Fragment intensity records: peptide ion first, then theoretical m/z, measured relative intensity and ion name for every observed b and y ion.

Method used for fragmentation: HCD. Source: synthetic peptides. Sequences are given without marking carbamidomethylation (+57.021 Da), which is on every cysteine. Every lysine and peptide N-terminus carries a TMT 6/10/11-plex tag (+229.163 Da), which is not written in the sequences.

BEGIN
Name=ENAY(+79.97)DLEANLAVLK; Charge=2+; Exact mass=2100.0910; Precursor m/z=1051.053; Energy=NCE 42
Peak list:
[359.213, 0.580] <b_1>
[376.276, 1.000] <y_1>
[473.256, 0.580] <b_2>
[489.360, 0.700] <y_2>
[544.293, 0.400] <b_3>
[588.428, 0.280] <y_3>
[659.465, 0.240] <y_4>
[772.549, 0.100] <y_5>
[787.323, 0.170] <b_4>
[886.592, 0.050] <y_6>
[902.349, 0.720] <b_5>
[957.629, 0.060] <y_7>
[1015.434, 0.190] <b_6>
[1086.672, 0.020] <y_8>
[1144.476, 0.180] <b_7>
[1199.756, 0.020] <y_9>
[1215.513, 0.070] <b_8>
[1329.556, 0.110] <b_9>
[1442.640, 0.030] <b_10>
[1513.677, 0.020] <b_11>
END

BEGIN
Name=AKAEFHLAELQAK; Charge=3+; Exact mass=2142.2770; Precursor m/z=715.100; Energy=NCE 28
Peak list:
[301.207, 0.040] <b_1>
[376.276, 0.270] <y_1>
[429.776, 0.250] <b_4++>
[447.313, 0.270] <y_2>
[503.310, 0.290] <b_5++>
[569.843, 0.030] <y_8++>
[571.840, 1.000] <b_6++>
[575.371, 0.260] <y_3>
[628.382, 0.400] <b_7++>
[658.465, 0.040] <b_2>
[663.900, 0.270] <b_8++>
[688.456, 0.230] <y_4>
[728.422, 0.320] <b_9++>
[729.502, 0.030] <b_3>
[784.964, 0.070] <b_10++>
[817.498, 0.170] <y_5>
[848.993, 0.060] <b_11++>
[858.545, 0.150] <b_4>
[884.512, 0.030] <b_12++>
[888.535, 0.390] <y_6>
[1001.619, 0.140] <y_7>
[1005.613, 0.130] <b_5>
[1138.678, 0.040] <y_8>
[1142.672, 0.050] <b_6>
[1285.747, 0.030] <y_9>
[1455.836, 0.020] <b_9>
END

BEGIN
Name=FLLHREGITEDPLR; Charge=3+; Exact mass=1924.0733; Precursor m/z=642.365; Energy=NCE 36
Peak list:
[175.119, 0.379] <y_1>
[377.239, 0.052] <b_1>
[385.256, 0.965] <y_3>
[448.787, 0.034] <b_5++>
[490.323, 0.069] <b_2>
[500.283, 0.034] <y_4>
[513.308, 0.034] <b_6++>
[541.819, 0.017] <b_7++>
[598.361, 0.034] <b_8++>
[603.407, 0.103] <b_3>
[648.885, 0.017] <b_9++>
[713.406, 0.086] <b_10++>
[730.373, 0.034] <y_6>
[740.466, 0.034] <b_4>
[770.920, 1.000] <b_11++>
[774.928, 0.017] <y_13++>
[819.446, 0.052] <b_12++>
[900.479, 0.052] <y_8>
[1029.521, 0.052] <y_9>
END

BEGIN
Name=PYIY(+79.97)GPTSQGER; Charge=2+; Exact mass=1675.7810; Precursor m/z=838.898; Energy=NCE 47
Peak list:
[175.119, 1.000] <y_1>
[304.162, 0.100] <y_2>
[327.223, 0.070] <b_1>
[361.183, 0.180] <y_3>
[489.242, 0.100] <y_4>
[490.286, 0.880] <b_2>
[576.274, 0.160] <y_5>
[603.370, 0.490] <b_3>
[677.321, 0.030] <y_6>
[774.374, 0.070] <y_7>
[831.396, 0.140] <y_8>
[846.400, 0.150] <b_4>
[903.422, 0.210] <b_5>
END

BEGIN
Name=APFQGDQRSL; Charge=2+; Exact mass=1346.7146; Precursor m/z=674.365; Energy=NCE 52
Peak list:
[132.102, 0.120] <y_1>
[219.134, 0.170] <y_2>
[301.207, 1.000] <b_1>
[375.235, 0.090] <y_3>
[398.260, 0.170] <b_2>
[503.294, 0.500] <y_4>
[545.328, 0.190] <b_3>
[673.387, 0.030] <b_4>
[675.342, 0.020] <y_6>
[730.409, 0.010] <b_5>
[803.401, 0.010] <y_7>
[845.435, 0.040] <b_6>
[950.469, 0.010] <y_8>
[1047.522, 0.020] <y_9>
END

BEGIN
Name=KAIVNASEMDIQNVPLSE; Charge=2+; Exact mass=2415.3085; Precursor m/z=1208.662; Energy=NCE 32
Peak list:
[235.092, 0.080] <y_2>
[348.177, 0.020] <y_3>
[445.229, 0.400] <y_4>
[544.298, 0.030] <y_5>
[587.428, 0.080] <b_1>
[658.465, 0.030] <b_2>
[701.910, 0.080] <b_9++>
[759.424, 1.000] <b_10++>
[771.549, 0.060] <b_3>
[815.966, 0.350] <b_11++>
[870.618, 0.080] <b_4>
[879.995, 0.390] <b_12++>
[937.016, 0.470] <b_13++>
[984.661, 0.050] <b_5>
[986.551, 0.240] <b_14++>
[1055.698, 0.040] <b_6>
[1142.730, 0.030] <b_7>
[1271.772, 0.060] <b_8>
[1402.813, 0.040] <b_9>
[1517.840, 0.100] <b_10>
[1630.924, 0.030] <b_11>
[1873.025, 0.030] <b_13>
END